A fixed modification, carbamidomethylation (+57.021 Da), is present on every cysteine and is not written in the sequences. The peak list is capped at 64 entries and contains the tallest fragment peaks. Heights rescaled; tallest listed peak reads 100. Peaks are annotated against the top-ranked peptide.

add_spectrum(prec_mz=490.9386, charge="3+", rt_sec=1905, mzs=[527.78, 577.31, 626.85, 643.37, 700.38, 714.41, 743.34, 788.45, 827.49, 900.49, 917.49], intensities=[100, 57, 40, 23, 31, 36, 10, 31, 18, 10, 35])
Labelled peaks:
y7: 788.45
y8 +E: 917.49
y9²⁺ +H: 527.78
y10²⁺ +V: 577.31
y11²⁺ +V: 626.85
y12²⁺ +F: 700.38
Assignment: AFVVHELKDDLGK
Posterior probability: 99%
Formula: C67H107N17O20
Theoretical neutral mass: 1469.7878 Da
Share of listed intensity explained: 75%
Cleavages seen: 6 of 12
Neutral mass: 1469.794 Da
Stretches of unproven order: L7-K13

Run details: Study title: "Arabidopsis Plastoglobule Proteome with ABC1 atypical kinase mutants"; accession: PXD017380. Sample species: Arabidopsis thaliana. The sample: strain: Col-0; time: 2.5 weeks growth; medium: soil, 16 hour photoperiod. The digesting enzyme was trypsin. MS used: Q Exactive.